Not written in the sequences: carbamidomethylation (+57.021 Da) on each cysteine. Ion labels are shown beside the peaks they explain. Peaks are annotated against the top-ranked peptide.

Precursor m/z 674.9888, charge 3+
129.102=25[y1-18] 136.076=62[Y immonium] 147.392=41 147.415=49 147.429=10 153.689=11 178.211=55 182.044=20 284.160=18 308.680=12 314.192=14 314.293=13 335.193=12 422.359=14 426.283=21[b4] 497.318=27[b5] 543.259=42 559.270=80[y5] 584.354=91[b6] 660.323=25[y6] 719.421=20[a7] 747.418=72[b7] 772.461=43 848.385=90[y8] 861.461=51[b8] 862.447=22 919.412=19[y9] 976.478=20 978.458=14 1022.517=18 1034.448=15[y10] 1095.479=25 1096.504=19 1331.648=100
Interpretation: RAVVASYNQDAGMTPEDAK 99%
Elemental formula: C84H135N25O31S
Precursor error: -1.5 ppm
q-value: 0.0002
Neutral mass: 2021.945 Da
Residues the ladder does not order: R1-V4, G12-M13, P15-K19

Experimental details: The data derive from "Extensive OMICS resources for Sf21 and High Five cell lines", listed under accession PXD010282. The study covers Spodoptera frugiperda and Trichoplusia ni. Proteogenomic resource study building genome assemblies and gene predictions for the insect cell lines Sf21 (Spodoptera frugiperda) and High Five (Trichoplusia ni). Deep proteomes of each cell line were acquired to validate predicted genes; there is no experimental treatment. Recorded for this sample: strain: High Five; material: cells; extract: tryptic peptides, high pH reversed-phase prefractionated; method: MaxQuant Andromeda peak list, HCD FTMS. The peptides result from digestion with trypsin. Fragments with a clear isotope pattern were recalculated as singly charged ions.